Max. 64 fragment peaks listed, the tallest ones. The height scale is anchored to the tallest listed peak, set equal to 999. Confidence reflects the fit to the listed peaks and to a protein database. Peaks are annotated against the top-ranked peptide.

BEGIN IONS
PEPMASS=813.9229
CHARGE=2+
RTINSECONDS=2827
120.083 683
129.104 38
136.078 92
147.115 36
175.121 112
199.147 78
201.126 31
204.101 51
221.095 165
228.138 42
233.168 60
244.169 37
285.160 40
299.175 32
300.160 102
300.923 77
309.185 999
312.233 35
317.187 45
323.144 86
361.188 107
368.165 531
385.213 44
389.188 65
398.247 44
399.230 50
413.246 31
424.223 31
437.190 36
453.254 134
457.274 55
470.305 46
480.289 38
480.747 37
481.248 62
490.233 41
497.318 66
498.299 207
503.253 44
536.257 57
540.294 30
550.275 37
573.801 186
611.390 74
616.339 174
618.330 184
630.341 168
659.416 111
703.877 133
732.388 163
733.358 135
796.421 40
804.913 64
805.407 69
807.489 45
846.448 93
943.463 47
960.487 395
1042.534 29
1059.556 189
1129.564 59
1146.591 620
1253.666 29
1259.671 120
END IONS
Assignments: 175.121 -> y1, 361.188 -> y3, 490.233 -> y4, 618.330 -> y5, 733.358 -> y6, 846.448 -> y7, 960.487 -> y8, 480.747 -> y8^2, 1059.556 -> y9, 1146.591 -> y10, 573.801 -> y10^2, 1259.671 -> y11, 630.341 -> y11^2, 703.877 -> y12^2, 732.388 -> y13^2, 221.095 -> b2, 368.165 -> b3, 481.248 -> b4, 943.463 -> y8-NH3, 1042.534 -> y9-NH3, 1129.564 -> y10-NH3, 550.275 -> b5-H2O, 453.254 -> a4, 804.913 -> prec-H2O^2, 805.407 -> prec-NH3^2, 201.126 -> internal-IS, 228.138 -> internal-NL, 120.083 -> F immonium, 136.078 -> Y immonium
Proposed peptide: YGFISVNLDKEGER - firm, 99%
Modified residues: none
Molecular formula: C72H111N19O24
Precursor error: +16.2 ppm
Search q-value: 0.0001
Protein: Glycoside hydrolase family 1 protein (RAK27_00820, A0AAW9JNN0)
Protein's organism: Carnobacterium maltaromaticum
Residues the ladder does not order: G12-E13

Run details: The sample: material: bacterial cells; medium: meat simulation medium; time: exponential growth phase. Enzyme used for proteolysis: trypsin. The measurements used Q Exactive HF-X as the mass spectrometer and HCD for fragmentation.